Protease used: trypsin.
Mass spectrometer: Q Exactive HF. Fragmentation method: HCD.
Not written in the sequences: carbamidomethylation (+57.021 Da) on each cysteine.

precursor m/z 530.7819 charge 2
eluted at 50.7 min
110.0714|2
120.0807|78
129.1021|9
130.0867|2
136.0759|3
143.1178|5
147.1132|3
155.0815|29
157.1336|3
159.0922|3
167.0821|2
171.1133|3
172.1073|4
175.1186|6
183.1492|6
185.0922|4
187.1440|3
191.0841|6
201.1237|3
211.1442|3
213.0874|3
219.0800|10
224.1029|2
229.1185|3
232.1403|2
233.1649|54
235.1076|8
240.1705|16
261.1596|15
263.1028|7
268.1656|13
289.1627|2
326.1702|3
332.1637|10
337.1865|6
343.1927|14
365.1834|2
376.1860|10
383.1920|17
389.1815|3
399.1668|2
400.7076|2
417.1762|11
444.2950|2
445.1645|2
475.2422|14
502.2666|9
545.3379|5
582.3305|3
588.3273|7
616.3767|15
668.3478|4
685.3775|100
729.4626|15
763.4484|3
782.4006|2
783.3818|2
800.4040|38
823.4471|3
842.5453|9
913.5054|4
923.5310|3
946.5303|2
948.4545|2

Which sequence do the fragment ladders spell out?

Precursor: m/z 530.7819; charge: 2+; neutral mass: 1059.549 Da.

The y ladder begins at 19.018 (water plus a proton) and is read from the C-terminus:
y1 175.1186: +156.1008 = R
y2 289.1627: +114.0441 = N
y3 475.2422: +186.0795 = W
y4 588.3273: +113.0851 = L/I
y5 685.3775: +97.0502 = P
y6 800.4040: +115.0265 = D
Difference between MH+ and the last y ion: 260.15 = a gap consistent with F + L/I

b series, read from the N-terminus, starting from a proton (1.007):
b2 261.1596: +260.1523 = a gap consistent with F + L/I
b3 376.1860: +115.0264 = D

Result: {260.1523}DPLWNR, incomplete where a mass is shown. L stands for leucine or isoleucine, which have the same mass.

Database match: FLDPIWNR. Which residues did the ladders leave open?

FL accounts for the 260.1523 gap (calc. 260.152).
Calculated mass 1059.550 Da; observed 1059.549 Da.

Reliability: very high
Peak assignments: 120.08 = imm(F), 159.09 = imm(W), 175.12 = y1, 183.15 = int PI-CO, 185.09 = int DP-CO, 201.12 = int LD-CO, 211.14 = int PI, 213.09 = int DP, 229.12 = int LD, 233.16 = a2, 261.16 = b2, 289.16 = y2, 326.17 = int LDP, 343.19 = y5++, 376.19 = b3, 400.71 = y6++, 475.24 = y3, 588.33 = y4, 668.35 = y5-NH3, 685.38 = y5, 782.40 = y6-H2O, 783.38 = y6-NH3, 800.40 = y6
Likely co-fragmented peptide: M(+15.99)ALLATVLGR, 2+, precursor 530.82. Ions: 219.08 = b2, 232.14 = y2, 332.16 = b3, 444.30 = y4, 545.34 = y5, 616.38 = y6, 729.46 = y7, 842.55 = y8